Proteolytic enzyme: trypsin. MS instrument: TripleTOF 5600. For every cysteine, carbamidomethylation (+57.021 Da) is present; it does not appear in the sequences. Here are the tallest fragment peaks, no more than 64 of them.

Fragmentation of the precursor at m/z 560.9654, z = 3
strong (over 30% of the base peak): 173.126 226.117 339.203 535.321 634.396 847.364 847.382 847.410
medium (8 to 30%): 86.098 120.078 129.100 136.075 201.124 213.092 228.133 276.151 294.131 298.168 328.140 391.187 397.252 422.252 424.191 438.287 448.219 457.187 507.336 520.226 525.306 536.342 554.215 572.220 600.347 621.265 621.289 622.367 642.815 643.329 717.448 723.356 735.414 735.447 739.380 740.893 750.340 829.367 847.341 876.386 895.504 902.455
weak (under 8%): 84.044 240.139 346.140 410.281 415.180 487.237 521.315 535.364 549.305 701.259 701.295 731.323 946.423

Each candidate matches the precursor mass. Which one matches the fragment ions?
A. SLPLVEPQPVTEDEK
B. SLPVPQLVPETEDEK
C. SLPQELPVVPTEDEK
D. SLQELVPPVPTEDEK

B
b and y ions matched in the spectrum: 6 for A, 13 for B, 6 for C and 6 for D.

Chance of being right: 99%
Annotation:
m/z 276.151: y2
m/z 391.187: y3
m/z 520.226: y4
m/z 621.265: y5
m/z 847.364: y7
m/z 424.191: y7^2
m/z 946.423: y8
m/z 642.815: y11^2
m/z 740.893: y13^2
m/z 201.124: b2
m/z 397.252: b4
m/z 622.367: b6
m/z 735.447: b7
m/z 829.367: y7-18
m/z 415.180: y7-18^2
m/z 173.126: a2
m/z 339.203: PQL internal
m/z 572.220: PETED internal
m/z 634.396: PVPQLV internal
m/z 701.259: PETEDE internal
m/z 84.044: imm(E-18)
m/z 86.098: imm(L/I)